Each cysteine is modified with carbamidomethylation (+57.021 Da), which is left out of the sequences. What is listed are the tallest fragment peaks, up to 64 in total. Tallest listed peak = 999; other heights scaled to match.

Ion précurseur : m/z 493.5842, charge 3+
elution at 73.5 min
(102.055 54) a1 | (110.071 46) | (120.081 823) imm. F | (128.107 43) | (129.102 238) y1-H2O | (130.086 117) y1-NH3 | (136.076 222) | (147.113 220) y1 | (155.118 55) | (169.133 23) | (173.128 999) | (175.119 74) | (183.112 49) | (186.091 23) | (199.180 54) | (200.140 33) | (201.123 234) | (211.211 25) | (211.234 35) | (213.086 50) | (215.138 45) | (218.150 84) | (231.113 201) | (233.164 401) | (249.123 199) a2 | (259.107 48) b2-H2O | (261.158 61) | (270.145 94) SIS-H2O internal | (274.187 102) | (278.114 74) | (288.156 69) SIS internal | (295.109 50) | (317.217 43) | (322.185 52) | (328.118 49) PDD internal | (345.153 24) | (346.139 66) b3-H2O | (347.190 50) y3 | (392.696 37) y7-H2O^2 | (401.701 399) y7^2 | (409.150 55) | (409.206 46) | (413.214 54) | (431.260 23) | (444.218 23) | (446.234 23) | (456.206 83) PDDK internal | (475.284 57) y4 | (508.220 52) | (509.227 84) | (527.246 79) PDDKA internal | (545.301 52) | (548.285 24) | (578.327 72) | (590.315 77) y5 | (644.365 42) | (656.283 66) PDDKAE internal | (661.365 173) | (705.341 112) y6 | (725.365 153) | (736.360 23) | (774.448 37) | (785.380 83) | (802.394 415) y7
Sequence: EFSISIPDDKAEK (prob. 98%)
Chemical formula: C65H103N15O24 | Calculated monoisotopic mass: 1477.7300 Da | Bonds covered: 6 of 12

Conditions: Experimental condition: organism: human gut metagenome; material: feces. The peptides result from digestion with trypsin. The data come from Q Exactive HF.